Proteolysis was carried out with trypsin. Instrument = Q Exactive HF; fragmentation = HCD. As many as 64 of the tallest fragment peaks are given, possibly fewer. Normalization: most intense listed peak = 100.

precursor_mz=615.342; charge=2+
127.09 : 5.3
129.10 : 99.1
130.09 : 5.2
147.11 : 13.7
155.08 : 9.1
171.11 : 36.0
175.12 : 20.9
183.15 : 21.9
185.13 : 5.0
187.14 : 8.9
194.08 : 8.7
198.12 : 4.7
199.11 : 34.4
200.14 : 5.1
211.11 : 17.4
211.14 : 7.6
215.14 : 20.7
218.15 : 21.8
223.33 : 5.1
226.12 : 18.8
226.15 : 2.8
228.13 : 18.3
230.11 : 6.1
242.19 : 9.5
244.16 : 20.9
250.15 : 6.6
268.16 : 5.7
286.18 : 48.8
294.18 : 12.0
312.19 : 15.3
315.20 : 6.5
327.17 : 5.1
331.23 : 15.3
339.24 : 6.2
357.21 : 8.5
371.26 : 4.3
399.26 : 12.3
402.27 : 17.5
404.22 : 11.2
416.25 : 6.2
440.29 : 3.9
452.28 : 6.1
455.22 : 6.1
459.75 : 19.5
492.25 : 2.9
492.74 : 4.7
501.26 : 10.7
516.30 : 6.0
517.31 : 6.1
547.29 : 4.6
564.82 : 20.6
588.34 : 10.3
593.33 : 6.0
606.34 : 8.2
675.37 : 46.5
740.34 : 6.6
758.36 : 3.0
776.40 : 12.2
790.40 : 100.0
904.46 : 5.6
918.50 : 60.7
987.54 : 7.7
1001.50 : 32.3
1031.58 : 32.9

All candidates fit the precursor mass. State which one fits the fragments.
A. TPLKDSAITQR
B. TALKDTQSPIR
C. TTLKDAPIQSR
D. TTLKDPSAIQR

(A)
Matching the b and y ions to the spectrum gives 14 for A, 3 for B, 2 for C and 2 for D.

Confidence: 0.99
Fragment assignments: 171.11 a2 | 175.12 y1 | 183.15 internal PL-CO | 185.13 internal AI | 187.14 internal IT-CO | 199.11 b2 | 211.14 internal PL | 215.14 internal IT | 230.11 internal TQ | 242.19 internal LK | 268.16 internal AIT-H2O | 286.18 internal AIT | 294.18 b3-H2O | 312.19 b3 | 339.24 internal PLK | 357.21 internal LKD | 404.22 y3 | 440.29 b4 | 459.75 y8 2+ | 516.30 y9 2+ | 517.31 y4 | 564.82 y10 2+ | 588.34 y5 | 606.34 precursor-H2O 2+ | 675.37 y6 | 790.40 y7 | 918.50 y8 | 1031.58 y9